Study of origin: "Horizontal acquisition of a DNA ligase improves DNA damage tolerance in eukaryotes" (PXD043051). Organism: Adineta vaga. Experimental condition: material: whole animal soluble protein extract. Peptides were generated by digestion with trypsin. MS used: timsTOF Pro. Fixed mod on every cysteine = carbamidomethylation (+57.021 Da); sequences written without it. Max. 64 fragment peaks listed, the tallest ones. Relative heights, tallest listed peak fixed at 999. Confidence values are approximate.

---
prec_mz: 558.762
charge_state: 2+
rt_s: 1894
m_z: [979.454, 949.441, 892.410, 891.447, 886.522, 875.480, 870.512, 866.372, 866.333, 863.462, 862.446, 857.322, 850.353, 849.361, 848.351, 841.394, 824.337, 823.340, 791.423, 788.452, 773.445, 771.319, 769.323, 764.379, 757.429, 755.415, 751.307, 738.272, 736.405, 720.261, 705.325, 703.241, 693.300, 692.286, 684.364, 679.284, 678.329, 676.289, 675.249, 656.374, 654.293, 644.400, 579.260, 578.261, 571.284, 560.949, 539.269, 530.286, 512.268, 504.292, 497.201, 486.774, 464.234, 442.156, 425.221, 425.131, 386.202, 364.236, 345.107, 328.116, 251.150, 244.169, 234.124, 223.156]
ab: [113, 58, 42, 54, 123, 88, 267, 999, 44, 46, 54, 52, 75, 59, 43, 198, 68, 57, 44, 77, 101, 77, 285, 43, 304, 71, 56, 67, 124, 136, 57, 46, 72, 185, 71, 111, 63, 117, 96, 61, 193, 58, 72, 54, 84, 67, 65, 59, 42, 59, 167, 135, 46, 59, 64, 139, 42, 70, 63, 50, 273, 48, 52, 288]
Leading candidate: HLPN[+0.9840]DNMFK
Confidence: 0.98
Mods: deamidation on N4; Formula: C49H73N13O15S; Calculated monoisotopic mass: 1115.5070 Da; Share of listed intensity explained: 40%; Bond coverage: 7 of 8; Precursor neutral mass: 1115.509 Da; Residues whose order the peaks leave open: F8-K9
Annotated peaks: 425.221 (y3), 539.269 (y4), 654.293 (y5), 769.323 (y6), 866.372 (y7), 979.454 (y8), 251.150 (b2), 578.261 (b5), 823.340 (b7), 751.307 (y6-H2O), 848.351 (y7-H2O), 223.156 (a2), 328.116 (internal-PN[+0.9840]D), 345.107 (internal-N[+0.9840]DN), 442.156 (internal-PN[+0.9840]DN), 720.261 (internal-PN[+0.9840]DNMF)